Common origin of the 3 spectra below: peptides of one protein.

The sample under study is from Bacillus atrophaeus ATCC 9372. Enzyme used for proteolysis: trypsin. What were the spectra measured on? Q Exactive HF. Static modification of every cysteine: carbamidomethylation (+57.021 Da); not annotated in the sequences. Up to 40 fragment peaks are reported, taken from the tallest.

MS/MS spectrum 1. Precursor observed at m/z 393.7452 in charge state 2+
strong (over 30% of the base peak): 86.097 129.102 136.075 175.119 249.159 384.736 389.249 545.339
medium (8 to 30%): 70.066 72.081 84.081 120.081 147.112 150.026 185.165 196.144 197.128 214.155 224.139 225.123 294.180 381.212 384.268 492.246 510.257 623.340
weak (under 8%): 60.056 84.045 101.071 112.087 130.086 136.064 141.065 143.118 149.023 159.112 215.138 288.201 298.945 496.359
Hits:
#1 QLGVTIR (confident)
Fragment ions: y1 175.12 | y2 288.20 | y3 389.25 | y5 545.34 | b2-H2O 224.14 | b2-NH3 225.12 | b4-NH3 381.21 | a1 101.07 | a2 214.16 | parent-H2O^2 384.74 | internal TI-H2O 197.13 | internal TI 215.14 | immonium V 72.08 | immonium Q-NH3 84.05 | immonium L/I 86.10 | immonium R-NH3 112.09

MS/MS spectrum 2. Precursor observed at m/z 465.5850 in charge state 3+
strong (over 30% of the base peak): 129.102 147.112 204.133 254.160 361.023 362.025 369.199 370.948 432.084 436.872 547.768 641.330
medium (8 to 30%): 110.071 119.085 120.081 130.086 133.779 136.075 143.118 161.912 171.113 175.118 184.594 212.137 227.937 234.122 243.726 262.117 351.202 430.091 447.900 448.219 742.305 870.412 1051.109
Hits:
#1 LGIQLKEEDHGR (confident)
Fragment ions: y1 175.12 | y3 369.20 | y6 742.31 | y7 870.41 | y11^2 641.33 | b2 171.11 | y9-NH3^2 547.77 | a2 143.12 | immonium H 110.07

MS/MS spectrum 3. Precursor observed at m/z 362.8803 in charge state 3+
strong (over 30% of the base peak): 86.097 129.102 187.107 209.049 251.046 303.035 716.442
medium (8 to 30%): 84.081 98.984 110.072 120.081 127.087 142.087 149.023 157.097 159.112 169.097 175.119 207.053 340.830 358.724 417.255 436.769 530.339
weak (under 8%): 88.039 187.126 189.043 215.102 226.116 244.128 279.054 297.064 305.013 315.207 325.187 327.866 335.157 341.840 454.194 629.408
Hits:
#1 DVGVSVLNKR (confident)
Fragment ions: y1 175.12 | y3 417.26 | y4 530.34 | y5 629.41 | y5^2 315.21 | y6 716.44 | y6^2 358.72 | y8^2 436.77 | b2 215.10 | a1 88.04 | a2 187.11 | a3 244.13 | immonium K-NH3 84.08 | immonium L/I 86.10

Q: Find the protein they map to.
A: NAD(FAD) dehydrogenase (BATR1942_12820, A0ABM5M085).

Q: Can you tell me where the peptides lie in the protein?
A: LGIQLKEEDHGR (91-102), QLGVTIR (123-129), DVGVSVLNKR (218-227).

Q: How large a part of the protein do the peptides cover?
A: Sequence coverage: 29/422 residues, 7%.